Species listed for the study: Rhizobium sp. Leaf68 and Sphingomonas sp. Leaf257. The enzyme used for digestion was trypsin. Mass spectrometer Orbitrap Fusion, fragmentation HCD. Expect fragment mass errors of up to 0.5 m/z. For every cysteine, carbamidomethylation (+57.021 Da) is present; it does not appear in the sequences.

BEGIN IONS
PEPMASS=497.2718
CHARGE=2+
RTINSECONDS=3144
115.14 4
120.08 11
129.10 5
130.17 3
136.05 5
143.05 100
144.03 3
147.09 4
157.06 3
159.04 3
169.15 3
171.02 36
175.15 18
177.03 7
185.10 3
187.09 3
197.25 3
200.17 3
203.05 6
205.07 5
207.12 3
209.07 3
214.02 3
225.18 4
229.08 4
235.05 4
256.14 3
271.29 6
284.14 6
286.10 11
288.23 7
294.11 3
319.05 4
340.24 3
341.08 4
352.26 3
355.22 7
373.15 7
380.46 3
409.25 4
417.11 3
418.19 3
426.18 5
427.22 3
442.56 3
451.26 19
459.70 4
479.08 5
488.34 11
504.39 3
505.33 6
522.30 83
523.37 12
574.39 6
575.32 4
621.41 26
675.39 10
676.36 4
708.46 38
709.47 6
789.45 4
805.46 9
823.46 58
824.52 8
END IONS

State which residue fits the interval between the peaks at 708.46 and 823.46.
The two peaks differ by 115.00; this matches aspartate (D), residue mass 115.03.

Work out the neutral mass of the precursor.
Multiplying (m/z − 1.00728) by 2 gives a neutral mass of 992.529 Da.

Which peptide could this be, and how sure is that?
1. GLDSVAYIR (0.99)

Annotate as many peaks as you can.
imm(Y) = 136.05; a2 = 143.05; b2 = 171.02; y1 = 175.15; b3 = 286.10; y2 = 288.23; b4-H2O = 355.22; b4 = 373.15; y3 = 451.26; precursor-H2O²⁺ = 488.34; y4-NH3 = 505.33; y4 = 522.30; y4 isotope = 523.37; y5 = 621.41; y6 = 708.46; y6 isotope = 709.47; y7-H2O = 805.46; y7 = 823.46; y7 isotope = 824.52